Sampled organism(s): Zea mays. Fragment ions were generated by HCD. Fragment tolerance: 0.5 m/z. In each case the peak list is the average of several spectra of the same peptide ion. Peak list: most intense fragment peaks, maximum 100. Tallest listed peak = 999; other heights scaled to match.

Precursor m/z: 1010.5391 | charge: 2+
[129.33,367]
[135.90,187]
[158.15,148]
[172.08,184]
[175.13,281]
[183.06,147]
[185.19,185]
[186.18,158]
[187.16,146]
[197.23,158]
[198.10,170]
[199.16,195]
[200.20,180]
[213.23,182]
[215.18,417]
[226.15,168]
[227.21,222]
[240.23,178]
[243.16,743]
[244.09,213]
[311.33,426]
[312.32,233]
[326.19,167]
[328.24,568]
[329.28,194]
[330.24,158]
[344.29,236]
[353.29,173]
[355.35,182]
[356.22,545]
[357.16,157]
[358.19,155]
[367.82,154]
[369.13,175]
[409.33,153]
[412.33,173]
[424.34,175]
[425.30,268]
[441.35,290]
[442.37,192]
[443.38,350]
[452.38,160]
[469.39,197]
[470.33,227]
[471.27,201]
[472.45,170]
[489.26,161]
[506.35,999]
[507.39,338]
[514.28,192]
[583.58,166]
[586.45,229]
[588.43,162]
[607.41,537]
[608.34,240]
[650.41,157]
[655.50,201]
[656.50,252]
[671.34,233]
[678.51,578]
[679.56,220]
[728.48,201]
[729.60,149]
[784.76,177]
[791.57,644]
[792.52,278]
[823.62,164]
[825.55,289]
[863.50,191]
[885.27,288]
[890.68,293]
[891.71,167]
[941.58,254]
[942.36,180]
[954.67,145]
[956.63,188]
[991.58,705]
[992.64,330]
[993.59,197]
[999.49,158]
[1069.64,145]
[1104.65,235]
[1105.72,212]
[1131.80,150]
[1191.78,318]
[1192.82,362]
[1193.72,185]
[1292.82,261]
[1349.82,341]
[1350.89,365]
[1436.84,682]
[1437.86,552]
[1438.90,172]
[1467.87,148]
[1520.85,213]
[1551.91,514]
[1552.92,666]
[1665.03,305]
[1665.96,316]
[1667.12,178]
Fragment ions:
- y4, 506.35
- b4, 243.16
- y9, 991.58
- y14, 1436.84
- y7, 791.57
- y6, 678.51
- a5, 328.24
- y14 M+1, 1437.86
- b5, 356.22
- y5, 607.41
- y15, 1551.91
- a4, 215.18
- y13, 1349.82
- y4 M+1, 507.39
- y9 M+1, 992.64
- y11, 1191.78
- y16 M+1, 1665.96
- y16, 1665.03
- y8, 890.68
- a6, 441.35
- y1, 175.13
- y7 M+1, 792.52
- y12, 1292.82
- y5 M+1, 608.34
- y10, 1104.65
- b8, 671.34
- y6 M+1, 679.56
- b9, 728.48
- b6, 469.39
- b3, 172.08
- y8 M+1, 891.71
- b5 M+1, 357.16
- y3, 409.33
- y1-NH3, 158.15
Suggested sequence: GGGAILDSGTSLTVLATPAYR [0.99]
Modified residues: none
Monoisotopic mass: 2019.0637 Da
Bonds covered: 17 of 20
Order taken from the database: A19-Y20